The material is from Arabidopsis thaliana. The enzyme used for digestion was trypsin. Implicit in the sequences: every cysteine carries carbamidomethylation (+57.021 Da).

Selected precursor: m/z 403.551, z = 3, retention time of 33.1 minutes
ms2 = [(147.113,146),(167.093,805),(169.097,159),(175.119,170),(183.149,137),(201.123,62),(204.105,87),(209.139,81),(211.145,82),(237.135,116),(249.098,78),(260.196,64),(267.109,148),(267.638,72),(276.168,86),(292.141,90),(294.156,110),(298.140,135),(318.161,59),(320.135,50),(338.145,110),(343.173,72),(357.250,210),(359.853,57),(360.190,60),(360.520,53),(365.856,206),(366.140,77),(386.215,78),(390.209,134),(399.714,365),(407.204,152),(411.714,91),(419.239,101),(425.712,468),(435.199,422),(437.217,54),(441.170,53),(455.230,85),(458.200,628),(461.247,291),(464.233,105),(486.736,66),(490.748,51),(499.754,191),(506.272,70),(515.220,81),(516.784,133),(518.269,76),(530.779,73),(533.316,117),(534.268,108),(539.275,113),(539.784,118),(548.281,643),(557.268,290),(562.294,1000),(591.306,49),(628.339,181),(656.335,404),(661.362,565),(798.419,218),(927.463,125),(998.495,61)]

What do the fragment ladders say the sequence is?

Precursor neutral mass is 1207.631 Da (m/z 403.551, charge state 3+).

In the y series, reading runs from the C-terminus and begins at water plus a proton (19.018):
y1 175.119: +156.101 = R
y3 390.209: +215.090 = a gap that fits N + T, or Q + S (order open)
y4 461.247: +71.038 = A
y5 562.294: +101.047 = T
y6 661.362: +99.068 = V
y7 798.419: +137.057 = H
y8 927.463: +129.044 = E
y9 998.495: +71.032 = A
Spacing between the final y ion and MH+: 210.14 = a gap that fits L/I + P (order open)

b series, N-terminal end first, starting from the mass of a proton (1.007):
b2 211.145: +210.138 = a gap that fits L/I + P (order open)
b(n) 548.281: +337.136 = a gap, left open

From these steps alone: {210.138}AEHVTA{215.090}R.

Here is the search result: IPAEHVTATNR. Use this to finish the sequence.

210.138 = IP (calculated 210.137)
215.090 = TN (calculated 215.091)
The peptide's calculated mass is 1207.631 Da.

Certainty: 99%
Peak annotations: 175.119 (y1), 183.149 (a2), 211.145 (b2), 298.140 (int(PAE)), 320.135 (int(AEH-H2O)), 338.145 (int(AEH)), 365.856 (y10^3+), 390.209 (y3), 399.714 (y7^2+), 435.199 (int(PAEH)), 437.217 (int(AEHV)), 455.230 (y8-H2O^2+), 461.247 (y4), 464.233 (y8^2+), 490.748 (y9-H2O^2+), 499.754 (y9^2+), 534.268 (int(PAEHV)), 539.275 (y10-H2O^2+), 548.281 (b5), 562.294 (y5), 661.362 (y6), 798.419 (y7), 927.463 (y8), 998.495 (y9)